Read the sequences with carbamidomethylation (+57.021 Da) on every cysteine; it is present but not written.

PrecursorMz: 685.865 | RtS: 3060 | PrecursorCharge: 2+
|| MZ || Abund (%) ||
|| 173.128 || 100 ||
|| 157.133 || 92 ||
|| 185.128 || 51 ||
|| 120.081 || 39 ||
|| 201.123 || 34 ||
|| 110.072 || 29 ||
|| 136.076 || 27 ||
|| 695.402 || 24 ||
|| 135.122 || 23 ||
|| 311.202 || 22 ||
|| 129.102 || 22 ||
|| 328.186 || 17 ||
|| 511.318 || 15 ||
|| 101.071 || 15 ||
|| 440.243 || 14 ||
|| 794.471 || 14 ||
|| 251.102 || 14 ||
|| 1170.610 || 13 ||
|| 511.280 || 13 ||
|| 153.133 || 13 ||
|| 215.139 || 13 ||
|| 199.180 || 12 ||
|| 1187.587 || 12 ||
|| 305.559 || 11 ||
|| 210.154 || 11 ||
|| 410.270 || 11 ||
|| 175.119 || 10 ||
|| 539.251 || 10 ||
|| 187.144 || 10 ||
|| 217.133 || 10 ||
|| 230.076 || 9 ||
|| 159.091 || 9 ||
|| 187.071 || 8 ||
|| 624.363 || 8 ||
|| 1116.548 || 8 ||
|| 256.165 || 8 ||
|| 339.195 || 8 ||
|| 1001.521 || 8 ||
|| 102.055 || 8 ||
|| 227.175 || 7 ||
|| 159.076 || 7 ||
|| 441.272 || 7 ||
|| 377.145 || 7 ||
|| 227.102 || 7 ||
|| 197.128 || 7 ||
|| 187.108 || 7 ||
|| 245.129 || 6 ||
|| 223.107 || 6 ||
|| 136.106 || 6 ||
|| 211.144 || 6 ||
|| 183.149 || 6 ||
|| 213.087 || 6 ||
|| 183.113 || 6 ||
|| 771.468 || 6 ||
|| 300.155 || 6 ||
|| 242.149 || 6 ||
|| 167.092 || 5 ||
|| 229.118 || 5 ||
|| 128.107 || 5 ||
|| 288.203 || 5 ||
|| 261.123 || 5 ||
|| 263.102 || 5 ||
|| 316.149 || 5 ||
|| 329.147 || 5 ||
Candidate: TVDNFVALATGEK[Label:13C(6)] (prob. 0.99)
Matched intensity: 38% | Bonds covered: 9 of 12 | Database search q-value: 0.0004 | Order not fixed by the main ion series: T1-V2, N4-F5, G11-E12
Fragment matches: imm. E (102.055), imm. F (120.081), y(1)-18 (135.122), y(1)-17 (136.106), y(1) (153.133), a(2) (173.128), b(2)-18 (183.113), b(2) (201.123), internal-ALA (256.165), b(3) (316.149), internal-VDN (329.147), y(3) (339.195), internal-DNF (377.145), y(4) (440.243), y(5) (511.280), y(6) (624.363), y(7) (695.402), y(8) (794.471), y(11) (1170.610)

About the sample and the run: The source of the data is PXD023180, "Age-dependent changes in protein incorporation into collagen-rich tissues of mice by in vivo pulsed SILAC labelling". Organism: Mus musculus. Conditions of this sample: treatment: pulsed SILAC heavy lysine diet. The sample was digested using trypsin. Ion dissociation was performed by HCD.